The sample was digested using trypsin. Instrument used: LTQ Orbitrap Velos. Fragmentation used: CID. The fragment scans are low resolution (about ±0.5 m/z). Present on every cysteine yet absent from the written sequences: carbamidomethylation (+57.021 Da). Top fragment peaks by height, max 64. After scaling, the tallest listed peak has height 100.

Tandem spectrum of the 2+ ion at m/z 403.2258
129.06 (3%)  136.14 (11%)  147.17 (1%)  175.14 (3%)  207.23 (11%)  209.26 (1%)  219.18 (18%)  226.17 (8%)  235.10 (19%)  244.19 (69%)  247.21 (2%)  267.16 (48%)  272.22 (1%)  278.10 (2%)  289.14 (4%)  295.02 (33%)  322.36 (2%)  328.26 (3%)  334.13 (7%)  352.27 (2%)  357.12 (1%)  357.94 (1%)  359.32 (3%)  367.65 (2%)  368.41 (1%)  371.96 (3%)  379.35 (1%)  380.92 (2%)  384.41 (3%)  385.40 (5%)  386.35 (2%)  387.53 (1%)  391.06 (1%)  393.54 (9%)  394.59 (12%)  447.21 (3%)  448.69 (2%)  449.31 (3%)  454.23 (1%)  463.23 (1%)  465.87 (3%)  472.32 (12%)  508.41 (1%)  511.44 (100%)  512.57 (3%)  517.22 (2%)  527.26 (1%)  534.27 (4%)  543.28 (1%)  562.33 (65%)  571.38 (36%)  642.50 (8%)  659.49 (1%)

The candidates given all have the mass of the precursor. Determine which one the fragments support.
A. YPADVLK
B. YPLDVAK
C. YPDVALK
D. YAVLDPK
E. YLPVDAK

Answer: D (YAVLDPK). b and y ions matched: 5 for A, 3 for B, 3 for C, 11 for D and 3 for E.

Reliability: near certain, 98%
Peak identities: 244.19 (y2) | 359.32 (y3) | 472.32 (y4) | 571.38 (y5) | 642.50 (y6) | 235.10 (b2) | 334.13 (b3) | 447.21 (b4) | 562.33 (b5) | 129.06 (y1-18) | 226.17 (y2-18) | 207.23 (a2) | 534.27 (a5) | 394.59 (parent-18^2)